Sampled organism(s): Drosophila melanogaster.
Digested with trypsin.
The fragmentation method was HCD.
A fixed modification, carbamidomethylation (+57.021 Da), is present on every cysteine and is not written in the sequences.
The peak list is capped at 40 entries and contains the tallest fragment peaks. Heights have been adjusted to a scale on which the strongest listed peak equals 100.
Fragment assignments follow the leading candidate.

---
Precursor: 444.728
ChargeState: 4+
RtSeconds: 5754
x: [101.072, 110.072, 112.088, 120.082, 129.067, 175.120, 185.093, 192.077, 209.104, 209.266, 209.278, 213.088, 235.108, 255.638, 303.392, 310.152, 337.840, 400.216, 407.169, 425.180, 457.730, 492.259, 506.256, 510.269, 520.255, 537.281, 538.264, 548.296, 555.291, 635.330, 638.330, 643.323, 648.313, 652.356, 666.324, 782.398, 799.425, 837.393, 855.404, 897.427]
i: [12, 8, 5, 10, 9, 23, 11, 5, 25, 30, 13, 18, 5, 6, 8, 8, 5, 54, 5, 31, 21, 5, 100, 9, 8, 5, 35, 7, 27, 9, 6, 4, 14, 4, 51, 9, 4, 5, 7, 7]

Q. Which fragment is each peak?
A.
175.12  y1
652.36  y5
799.43  y6
400.22  y6(2+)
457.73  y7(2+)
506.26  y8(2+)
337.84  y8(3+)
209.10  b2
310.15  b3
425.18  b4
538.26  b5
666.32  b6
548.30  y4-17
635.33  y5-17
782.40  y6-17
897.43  y7-17
407.17  b4-18
520.26  b5-18
648.31  b6-18
510.27  a5
638.33  a6
185.09  int. PD-28
213.09  int. PD
235.11  int. FS
101.07  imm Q
110.07  imm H
112.09  imm R-17
120.08  imm F

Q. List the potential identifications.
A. AHTDLQVPDFSAYRR (very strong, 99%)

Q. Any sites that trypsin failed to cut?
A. Yes, 1: after R14.